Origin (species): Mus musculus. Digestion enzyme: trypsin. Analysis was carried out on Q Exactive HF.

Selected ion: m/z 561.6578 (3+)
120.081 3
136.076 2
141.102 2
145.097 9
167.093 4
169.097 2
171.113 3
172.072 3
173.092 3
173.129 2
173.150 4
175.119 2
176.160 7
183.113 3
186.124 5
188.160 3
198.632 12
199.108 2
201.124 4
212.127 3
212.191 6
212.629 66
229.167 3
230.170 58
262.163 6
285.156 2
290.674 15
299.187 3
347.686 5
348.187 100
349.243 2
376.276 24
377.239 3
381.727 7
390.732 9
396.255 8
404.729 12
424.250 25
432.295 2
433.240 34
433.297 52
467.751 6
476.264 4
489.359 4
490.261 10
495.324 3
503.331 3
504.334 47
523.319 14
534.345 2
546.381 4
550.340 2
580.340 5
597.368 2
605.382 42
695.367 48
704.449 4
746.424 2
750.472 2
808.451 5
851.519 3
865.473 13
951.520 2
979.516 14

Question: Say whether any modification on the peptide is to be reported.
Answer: Yes, modified as follows: a TMT 6/10/11-plex tag on the N-terminus, carbamidomethylation on H1 and a TMT 6/10/11-plex tag on K12.

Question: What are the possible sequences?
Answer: [+229.1629]-H[+57.0215]VGDLGNVTAGK[+229.1629] [90%]

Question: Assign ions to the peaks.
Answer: 376.276 y1 +K[+229.1629], 433.297 y2 +G, 504.334 y3 +A, 605.382 y4 +T, 704.449 y5 +V, 424.250 b1 +[+229.1629]-H[+57.0215], 212.629 b1++, 523.319 b2 +V, 262.163 b2++, 580.340 b3 +G, 290.674 b3++, 695.367 b4 +D, 348.187 b4++, 808.451 b5 +L, 404.729 b5++, 865.473 b6 +G, 433.240 b6++, 979.516 b7 +N, 490.261 b7++, 396.255 a1, 495.324 a2, 951.520 a7, 145.097 internal TA-CO, 171.113 internal LG, 172.072 internal GN, 173.092 internal TA, 173.129 internal VT-CO, 183.113 internal VT-H2O, 201.124 internal VT, 285.156 internal LGN, 230.170 intact tag